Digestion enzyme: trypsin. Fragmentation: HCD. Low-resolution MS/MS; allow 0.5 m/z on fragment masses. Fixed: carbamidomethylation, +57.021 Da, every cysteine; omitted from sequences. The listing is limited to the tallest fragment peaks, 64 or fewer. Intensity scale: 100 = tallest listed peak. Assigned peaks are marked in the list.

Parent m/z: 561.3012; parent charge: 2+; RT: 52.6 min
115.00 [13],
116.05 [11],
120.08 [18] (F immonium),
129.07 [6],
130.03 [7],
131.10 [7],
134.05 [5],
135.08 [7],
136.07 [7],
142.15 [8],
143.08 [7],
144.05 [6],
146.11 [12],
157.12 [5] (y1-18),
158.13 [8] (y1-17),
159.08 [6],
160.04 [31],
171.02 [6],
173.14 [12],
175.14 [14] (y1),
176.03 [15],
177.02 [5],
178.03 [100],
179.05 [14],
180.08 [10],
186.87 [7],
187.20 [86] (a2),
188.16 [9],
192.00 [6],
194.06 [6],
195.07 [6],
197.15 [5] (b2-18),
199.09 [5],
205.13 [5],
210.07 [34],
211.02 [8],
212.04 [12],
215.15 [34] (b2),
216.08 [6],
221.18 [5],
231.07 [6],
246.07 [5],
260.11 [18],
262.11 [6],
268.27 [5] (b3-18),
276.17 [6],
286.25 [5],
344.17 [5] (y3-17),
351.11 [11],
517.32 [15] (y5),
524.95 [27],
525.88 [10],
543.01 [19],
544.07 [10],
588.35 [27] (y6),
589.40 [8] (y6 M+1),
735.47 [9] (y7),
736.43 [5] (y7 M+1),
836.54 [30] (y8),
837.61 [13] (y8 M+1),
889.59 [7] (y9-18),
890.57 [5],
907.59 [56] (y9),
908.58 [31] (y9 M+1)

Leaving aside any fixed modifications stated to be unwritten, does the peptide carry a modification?
The answer is no.

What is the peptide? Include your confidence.
TLATFAGVGER
Chance of being right: 0.99
Close rivals: n/a